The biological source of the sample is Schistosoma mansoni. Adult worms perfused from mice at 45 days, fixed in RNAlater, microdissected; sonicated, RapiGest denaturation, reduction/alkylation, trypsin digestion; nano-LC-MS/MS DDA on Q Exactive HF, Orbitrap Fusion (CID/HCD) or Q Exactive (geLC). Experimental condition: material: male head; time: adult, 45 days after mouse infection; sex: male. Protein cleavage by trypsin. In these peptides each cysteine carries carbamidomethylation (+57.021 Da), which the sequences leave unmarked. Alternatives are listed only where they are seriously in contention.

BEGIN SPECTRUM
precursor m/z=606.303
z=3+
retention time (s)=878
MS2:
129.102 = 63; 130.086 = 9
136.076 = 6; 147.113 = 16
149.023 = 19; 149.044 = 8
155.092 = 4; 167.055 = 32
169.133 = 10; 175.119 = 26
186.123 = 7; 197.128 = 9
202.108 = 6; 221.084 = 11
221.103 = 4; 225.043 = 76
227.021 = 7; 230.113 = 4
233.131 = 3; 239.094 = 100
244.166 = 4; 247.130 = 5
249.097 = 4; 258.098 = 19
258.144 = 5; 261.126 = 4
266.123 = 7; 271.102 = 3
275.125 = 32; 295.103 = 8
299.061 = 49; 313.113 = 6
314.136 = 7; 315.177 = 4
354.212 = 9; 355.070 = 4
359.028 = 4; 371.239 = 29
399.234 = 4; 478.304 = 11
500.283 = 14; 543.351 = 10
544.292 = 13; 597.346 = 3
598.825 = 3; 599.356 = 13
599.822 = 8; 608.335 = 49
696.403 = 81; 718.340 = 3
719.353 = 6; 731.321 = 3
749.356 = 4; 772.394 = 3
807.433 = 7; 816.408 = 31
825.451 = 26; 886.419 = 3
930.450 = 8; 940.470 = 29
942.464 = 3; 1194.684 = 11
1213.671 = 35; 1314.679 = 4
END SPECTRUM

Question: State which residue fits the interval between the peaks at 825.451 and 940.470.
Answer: Taking the difference yields 115.019, in agreement with aspartate (D), residue mass 115.027.

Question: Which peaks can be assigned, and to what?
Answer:
- y(1), 175.119
- y(3), 371.239
- y(3) 2+, 186.123
- y(4), 500.283
- y(5), 599.356
- y(6), 696.403
- y(7), 825.451
- y(8), 940.470
- b(2), 275.125
- y(3)-NH3, 354.212
- y(7)-H2O, 807.433
- b(7)-H2O, 731.321
- a(2), 247.130

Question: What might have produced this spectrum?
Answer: HHTQSGTKDEPVEPVR 0.99

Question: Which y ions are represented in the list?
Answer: y1, y3, y4, y5, y6, y7 and y8.

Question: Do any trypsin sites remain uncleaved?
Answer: 1: after K8.